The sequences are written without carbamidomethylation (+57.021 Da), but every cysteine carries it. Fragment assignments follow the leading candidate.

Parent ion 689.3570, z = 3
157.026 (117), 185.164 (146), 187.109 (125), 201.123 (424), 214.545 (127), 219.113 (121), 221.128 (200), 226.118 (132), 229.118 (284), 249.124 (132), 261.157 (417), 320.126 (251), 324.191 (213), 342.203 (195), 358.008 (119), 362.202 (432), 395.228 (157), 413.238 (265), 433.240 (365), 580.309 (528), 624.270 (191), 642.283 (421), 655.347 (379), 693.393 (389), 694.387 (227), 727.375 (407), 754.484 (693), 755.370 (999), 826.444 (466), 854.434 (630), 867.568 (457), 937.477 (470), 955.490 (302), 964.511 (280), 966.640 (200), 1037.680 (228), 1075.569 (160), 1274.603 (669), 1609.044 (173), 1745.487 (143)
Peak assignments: y2 +NK = 261.157; y3 +T = 362.202; y4 +A = 433.240; y5 +F = 580.309; y6 +L = 693.393; y9 +GDV = 964.511; b6 = 642.283; b7 +L = 755.370; b8 +V = 854.434; b9 +T = 955.490; b12 +FGD = 1274.603; b6-H2O = 624.270; b9-H2O = 937.477; a7 = 727.375; a8 = 826.444; internal-VT = 201.123; internal-FA = 219.113; internal-TF-CO = 221.128; internal-TF = 249.124; internal-FGD = 320.126
Sequence: [-17.0265]-QTDRGTLVTFGDVLFATNK
Probability correct: 99%
Modifications: cyclisation to pyroglutamate on the N-terminus | Monoisotopic mass: 2065.0480 Da | Matched intensity: 64% | Backbone bonds with an ion: 11 of 18 | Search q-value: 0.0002 | Precursor neutral mass: 2065.049 Da | Residues whose order the peaks leave open: Q1-T6, G11-D12, N18-K19

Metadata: Protease: trypsin. How were the spectra acquired? On Q Exactive, using HCD.